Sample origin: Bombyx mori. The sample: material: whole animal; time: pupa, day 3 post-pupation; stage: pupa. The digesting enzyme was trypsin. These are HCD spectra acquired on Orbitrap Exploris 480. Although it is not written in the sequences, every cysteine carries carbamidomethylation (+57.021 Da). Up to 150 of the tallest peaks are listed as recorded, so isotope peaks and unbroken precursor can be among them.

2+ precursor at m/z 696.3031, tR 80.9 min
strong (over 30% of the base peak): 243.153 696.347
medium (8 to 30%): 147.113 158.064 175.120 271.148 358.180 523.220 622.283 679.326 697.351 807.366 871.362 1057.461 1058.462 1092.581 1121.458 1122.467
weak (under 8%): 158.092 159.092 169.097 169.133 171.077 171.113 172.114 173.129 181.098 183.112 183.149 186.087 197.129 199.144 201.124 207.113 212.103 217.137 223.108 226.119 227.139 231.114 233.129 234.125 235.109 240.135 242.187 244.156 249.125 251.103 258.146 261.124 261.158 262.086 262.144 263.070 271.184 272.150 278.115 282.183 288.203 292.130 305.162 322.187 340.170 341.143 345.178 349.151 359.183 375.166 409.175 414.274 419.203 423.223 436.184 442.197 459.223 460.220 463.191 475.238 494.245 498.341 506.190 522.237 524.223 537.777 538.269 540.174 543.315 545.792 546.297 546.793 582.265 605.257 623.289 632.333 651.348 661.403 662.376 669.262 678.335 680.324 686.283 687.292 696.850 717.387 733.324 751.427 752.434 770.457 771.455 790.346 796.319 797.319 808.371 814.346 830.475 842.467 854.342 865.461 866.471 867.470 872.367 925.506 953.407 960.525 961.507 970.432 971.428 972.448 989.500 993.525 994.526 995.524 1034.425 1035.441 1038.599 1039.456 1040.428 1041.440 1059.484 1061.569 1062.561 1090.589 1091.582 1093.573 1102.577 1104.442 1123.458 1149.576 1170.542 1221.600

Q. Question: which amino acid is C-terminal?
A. Lysine, symbol K.

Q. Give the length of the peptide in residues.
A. It has 11 residues.

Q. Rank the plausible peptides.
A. [Delta:H(2)C(2)]-MLSYGQYNM[Oxidation]DK [strong, 85%]

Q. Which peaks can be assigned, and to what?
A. 147.113: y1 | 158.064: b1 | 243.153: a2 | 244.156: a2 13C | 262.144: y2 | 271.148: b2 | 272.150: b2 13C | 340.170: b3-H2O | 345.178: y3-CH4SO | 349.151: YGQ internal | 358.180: b3 | 359.183: b3 13C | 409.175: y3 | 436.184: y7(2+) | 459.223: y4-CH4SO | 506.190: y4-NH3 | 523.220: y4 | 524.223: y4 13C | 540.174: YNM[Oxidation]D internal | 622.283: y5-CH4SO | 623.289: y5-CH4SO 13C | 669.262: y5-NH3 | 686.283: y5 | 687.292: y5 13C | 797.319: y6-NH3 | 807.366: y7-CH4SO | 808.371: y7-CH4SO 13C | 814.346: y6 | 854.342: y7-NH3 | 871.362: y7 | 872.367: y7 13C | 970.432: y8-CH4SO | 971.428: y8-CH4SO 13C | 1034.425: y8 | 1057.461: y9-CH4SO | 1058.462: y9-CH4SO 13C | 1104.442: y9-NH3 | 1121.458: y9 | 1122.467: y9 13C | 1170.542: y10-CH4SO

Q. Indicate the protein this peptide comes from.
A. Sex-specific storage-protein 1 (SP1, P09179), residues 399 to 409 (not unique: other genes encoding it, 1).

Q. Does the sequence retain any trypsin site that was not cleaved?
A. Zero missed sites.

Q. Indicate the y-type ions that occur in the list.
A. y1, y2, y3, y4, y5, y6, y7, y8 and y9.